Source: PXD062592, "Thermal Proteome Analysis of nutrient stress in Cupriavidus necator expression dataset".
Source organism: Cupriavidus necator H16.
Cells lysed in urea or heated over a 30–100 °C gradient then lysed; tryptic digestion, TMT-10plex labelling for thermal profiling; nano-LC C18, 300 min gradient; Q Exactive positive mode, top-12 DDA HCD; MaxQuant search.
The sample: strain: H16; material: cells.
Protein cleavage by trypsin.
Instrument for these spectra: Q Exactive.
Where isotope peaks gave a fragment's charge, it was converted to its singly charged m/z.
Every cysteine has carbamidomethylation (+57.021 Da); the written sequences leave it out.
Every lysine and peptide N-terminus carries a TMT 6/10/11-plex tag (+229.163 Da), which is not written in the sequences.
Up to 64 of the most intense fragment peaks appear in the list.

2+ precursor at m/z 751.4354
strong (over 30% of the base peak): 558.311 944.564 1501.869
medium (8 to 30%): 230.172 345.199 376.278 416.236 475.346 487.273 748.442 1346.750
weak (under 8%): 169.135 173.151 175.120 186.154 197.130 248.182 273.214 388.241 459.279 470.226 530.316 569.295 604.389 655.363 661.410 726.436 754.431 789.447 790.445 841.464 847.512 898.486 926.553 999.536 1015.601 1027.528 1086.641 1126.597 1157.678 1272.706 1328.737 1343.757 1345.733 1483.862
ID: DAAAPVSGEVK 99%
Modified residues: only the fixed ones
Error: +0.6 ppm
Explained intensity: 88%
Protein: DUF883 domain-containing protein (H16_A0157, Q0KFB2)
Protein positions: 35-45
Observed mass: 1500.856 Da
Fragment assignments:
376.28	y1 +K
475.35	y2 +V
604.39	y3 +E
661.41	y4 +G
748.44	y5 +S
847.51	y6 +V
944.56	y7 +P
1015.60	y8 +A
1086.64	y9 +A
1157.68	y10 +A
345.20	b1 +D
416.24	b2 +A
487.27	b3 +A
558.31	b4 +A
655.36	b5 +P
754.43	b6 +V
841.46	b7 +S
898.49	b8 +G
1027.53	b9 +E
1126.60	b10 +V
926.55	y7-H2O
388.24	a2
459.28	a3
530.32	a4
726.44	a6
999.54	a9
1501.87	prec
169.14	internal PV-CO
197.13	internal PV
470.23	internal PVSGE
569.30	internal PVSGEV
230.17	whole tag